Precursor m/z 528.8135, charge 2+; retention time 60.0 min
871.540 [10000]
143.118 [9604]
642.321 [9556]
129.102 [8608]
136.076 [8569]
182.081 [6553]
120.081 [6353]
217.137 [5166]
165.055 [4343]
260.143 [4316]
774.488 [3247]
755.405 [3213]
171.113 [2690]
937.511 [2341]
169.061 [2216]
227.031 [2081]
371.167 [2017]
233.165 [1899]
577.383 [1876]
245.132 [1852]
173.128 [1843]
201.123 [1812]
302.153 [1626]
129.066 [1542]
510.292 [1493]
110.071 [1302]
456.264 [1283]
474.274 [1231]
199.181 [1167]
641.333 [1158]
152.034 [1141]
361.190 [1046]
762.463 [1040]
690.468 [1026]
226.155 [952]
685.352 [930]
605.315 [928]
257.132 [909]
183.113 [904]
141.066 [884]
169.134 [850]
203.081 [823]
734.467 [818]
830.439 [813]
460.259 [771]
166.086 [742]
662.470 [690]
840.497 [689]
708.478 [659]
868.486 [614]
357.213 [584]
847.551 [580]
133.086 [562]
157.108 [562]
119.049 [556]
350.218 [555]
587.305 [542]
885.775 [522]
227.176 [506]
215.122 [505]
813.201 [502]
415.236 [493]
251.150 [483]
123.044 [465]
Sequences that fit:
1. GQPPRLLIY (good, 95%)
Modified residues: none; Chemical formula: C50H81N13O12; Precursor error: -0.3 ppm; Bonds covered: 4 of 8; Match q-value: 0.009; Measured neutral mass: 1055.612 Da
Marked peaks:
  136.076 immonium Y
  169.061 b2-NH3
  182.081 y1
  577.383 internal PPRLL
  690.468 internal PPRLLI
  734.467 a7
  762.463 b7
  774.488 y6
  871.540 y7
Probable co-eluting peptide: GLMIMKTVY (2+, m/z 528.29): b2 171.113, b3 302.153, b4 415.236, y4 510.292, y5 641.333

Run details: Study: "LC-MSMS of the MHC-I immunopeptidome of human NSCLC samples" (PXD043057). In terms of species, the sample is from Homo sapiens. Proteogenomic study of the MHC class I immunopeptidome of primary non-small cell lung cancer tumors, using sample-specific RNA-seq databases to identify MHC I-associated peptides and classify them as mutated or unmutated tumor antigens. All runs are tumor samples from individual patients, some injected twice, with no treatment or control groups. Sample conditions: material: lung tumor tissue; clinical group: non-small cell lung carcinoma; extract: MHC class I immunoprecipitation (W6/32), eluted peptides. Measurement was carried out with no protease digestion. Instrument = orbitrap.